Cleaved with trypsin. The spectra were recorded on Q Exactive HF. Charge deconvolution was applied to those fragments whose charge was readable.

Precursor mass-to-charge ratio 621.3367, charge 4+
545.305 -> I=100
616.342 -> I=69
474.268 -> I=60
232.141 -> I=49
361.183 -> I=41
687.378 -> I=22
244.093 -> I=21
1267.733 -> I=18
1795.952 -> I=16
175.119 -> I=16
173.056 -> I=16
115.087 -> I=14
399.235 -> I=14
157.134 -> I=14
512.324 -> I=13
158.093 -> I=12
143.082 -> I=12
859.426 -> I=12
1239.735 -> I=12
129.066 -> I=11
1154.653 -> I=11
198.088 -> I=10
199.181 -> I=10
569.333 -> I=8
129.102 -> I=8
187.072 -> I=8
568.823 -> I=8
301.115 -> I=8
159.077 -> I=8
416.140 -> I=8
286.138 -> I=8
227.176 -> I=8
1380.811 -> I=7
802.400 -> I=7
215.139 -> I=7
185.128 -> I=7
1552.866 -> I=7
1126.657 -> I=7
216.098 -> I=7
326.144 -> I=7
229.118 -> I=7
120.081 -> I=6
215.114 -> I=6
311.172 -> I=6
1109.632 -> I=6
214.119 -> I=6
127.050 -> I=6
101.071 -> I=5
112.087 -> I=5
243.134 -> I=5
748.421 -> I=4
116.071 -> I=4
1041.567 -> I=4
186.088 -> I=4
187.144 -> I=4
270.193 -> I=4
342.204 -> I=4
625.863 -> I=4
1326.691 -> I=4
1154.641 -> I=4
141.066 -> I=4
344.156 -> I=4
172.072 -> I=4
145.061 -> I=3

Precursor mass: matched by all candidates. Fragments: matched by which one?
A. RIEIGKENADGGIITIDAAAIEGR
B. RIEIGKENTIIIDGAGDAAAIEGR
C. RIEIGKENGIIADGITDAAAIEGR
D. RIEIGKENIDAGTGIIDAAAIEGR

(B)
Compare the matched b and y ions: 13 for A, 19 for B, 13 for C and 13 for D.

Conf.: very high, 99%
Peak labels: GA-28 internal = 101.071 | R-17 immonium = 112.087 | AA-28 internal = 115.087 | GA internal = 129.066 | AA internal = 143.082 | DG-28 internal = 145.061 | AI-28 internal = 157.134 | y1-17 = 158.093 | DA-28 internal = 159.077 | DG internal = 173.056 | y1 = 175.119 | AI internal = 185.128 | GAG internal = 186.088 | DA internal = 187.072 | TI-28 internal = 187.144 | NT-18 internal = 198.088 | II-28 internal = 199.181 | AAA internal = 214.119 | y2-17 = 215.114 | TI internal = 215.139 | NT internal = 216.098 | II internal = 227.176 | ID internal = 229.118 | y2 = 232.141 | IE internal = 243.134 | EN internal = 244.093 | b2 = 270.193 | IDG internal = 286.138 | DGAG internal = 301.115 | IID internal = 342.204 | y3-17 = 344.156 | y3 = 361.183 | b3 = 399.235 | y4 = 474.268 | b4 = 512.324 | y5 = 545.305 | b10-18(2+) = 568.823 | y6 = 616.342 | b11-17(2+) = 625.863 | y7 = 687.378 | b13(2+) = 748.421 | y8 = 802.400 | y9 = 859.426 | b9 = 1041.567 | a10 = 1126.657 | b10 = 1154.653 | a11 = 1239.735 | b11 = 1267.733 | b12 = 1380.811 | b14 = 1552.866 | b17 = 1795.952